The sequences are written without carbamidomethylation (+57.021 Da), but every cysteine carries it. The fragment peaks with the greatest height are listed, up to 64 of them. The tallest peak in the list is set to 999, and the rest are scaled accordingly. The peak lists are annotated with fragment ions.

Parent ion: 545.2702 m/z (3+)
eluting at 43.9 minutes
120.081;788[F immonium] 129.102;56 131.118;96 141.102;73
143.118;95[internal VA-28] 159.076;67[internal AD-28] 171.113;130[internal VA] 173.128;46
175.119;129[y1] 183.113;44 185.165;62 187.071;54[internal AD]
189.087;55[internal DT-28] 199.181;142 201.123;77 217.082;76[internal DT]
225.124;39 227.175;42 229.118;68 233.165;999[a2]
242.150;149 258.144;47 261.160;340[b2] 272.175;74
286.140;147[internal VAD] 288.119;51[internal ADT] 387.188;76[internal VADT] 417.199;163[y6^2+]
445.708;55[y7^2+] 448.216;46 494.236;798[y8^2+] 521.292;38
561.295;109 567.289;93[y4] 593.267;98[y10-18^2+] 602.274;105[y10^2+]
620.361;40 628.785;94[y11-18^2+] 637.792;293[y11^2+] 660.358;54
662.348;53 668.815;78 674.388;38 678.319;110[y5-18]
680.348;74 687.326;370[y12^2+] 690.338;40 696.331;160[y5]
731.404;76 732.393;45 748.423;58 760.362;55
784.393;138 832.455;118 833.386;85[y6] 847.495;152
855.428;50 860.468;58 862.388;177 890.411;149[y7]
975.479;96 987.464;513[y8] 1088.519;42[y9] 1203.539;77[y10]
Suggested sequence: FIVADTPGHEQYTR - very strong
Molecular formula: C73H108N20O23 | Monoisotopic mass: 1632.7896 Da | Matched intensity: 70% | Backbone bonds with an ion: 10 of 13 | Neutral mass: 1632.789 Da | Order not shown by the fragments: F1-I2, Q11-T13

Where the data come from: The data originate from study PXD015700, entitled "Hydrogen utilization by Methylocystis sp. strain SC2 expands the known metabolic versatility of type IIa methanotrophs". The sample originates from Methylocystis hydrogenophila. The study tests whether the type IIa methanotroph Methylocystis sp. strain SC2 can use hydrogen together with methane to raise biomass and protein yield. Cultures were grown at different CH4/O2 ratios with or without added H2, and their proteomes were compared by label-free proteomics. The digest was prepared with trypsin. Mass spectrometer used: Q Exactive.